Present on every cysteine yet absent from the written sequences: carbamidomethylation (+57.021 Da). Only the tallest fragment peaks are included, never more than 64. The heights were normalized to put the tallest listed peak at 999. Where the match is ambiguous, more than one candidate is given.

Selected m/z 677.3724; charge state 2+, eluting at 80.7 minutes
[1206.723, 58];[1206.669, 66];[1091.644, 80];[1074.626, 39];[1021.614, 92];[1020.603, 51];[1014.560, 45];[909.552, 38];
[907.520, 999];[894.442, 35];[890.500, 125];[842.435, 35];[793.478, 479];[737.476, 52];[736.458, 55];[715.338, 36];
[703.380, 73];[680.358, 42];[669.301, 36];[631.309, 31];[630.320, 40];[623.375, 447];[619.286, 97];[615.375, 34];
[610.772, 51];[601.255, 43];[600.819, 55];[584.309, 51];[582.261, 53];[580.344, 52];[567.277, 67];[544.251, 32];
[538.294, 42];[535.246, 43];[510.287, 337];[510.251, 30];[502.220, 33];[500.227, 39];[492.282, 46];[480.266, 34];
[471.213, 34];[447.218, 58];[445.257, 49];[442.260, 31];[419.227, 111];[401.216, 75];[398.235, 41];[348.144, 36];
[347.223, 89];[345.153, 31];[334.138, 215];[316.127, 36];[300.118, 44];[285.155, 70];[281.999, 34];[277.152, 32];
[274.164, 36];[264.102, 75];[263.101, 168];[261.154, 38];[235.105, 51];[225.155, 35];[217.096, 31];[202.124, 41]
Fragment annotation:
- a2, 235.105
- b2, 263.101
- int IY, 277.152
- int ING, 285.155
- b3-H2O, 316.127
- b3, 334.138
- y3, 347.223
- int INGI, 398.235
- a4, 419.227
- y8-H2O(2+), 445.257
- b4, 447.218
- y4-H2O, 492.282
- y4, 510.287
- b6-NH3, 601.255
- y5, 623.375
- y6, 736.458
- y7, 793.478
- y8-NH3, 890.500
- y8, 907.520
- y9, 1020.603
- y10-NH3, 1074.626
- y10, 1091.644
- y11, 1206.669
Peptide candidates:
- FDAINGIIYSLK | secure
PTMs: none
Matched intensity: 66%
Backbone bonds with an ion: 9 of 11
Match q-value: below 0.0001
Order not fixed by the main ion series: S10-K12

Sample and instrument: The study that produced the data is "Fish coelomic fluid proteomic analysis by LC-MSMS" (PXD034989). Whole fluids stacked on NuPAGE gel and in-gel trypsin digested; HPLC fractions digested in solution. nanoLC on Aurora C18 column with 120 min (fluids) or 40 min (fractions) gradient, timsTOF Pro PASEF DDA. The protease here was trypsin. The instrument was timsTOF Pro.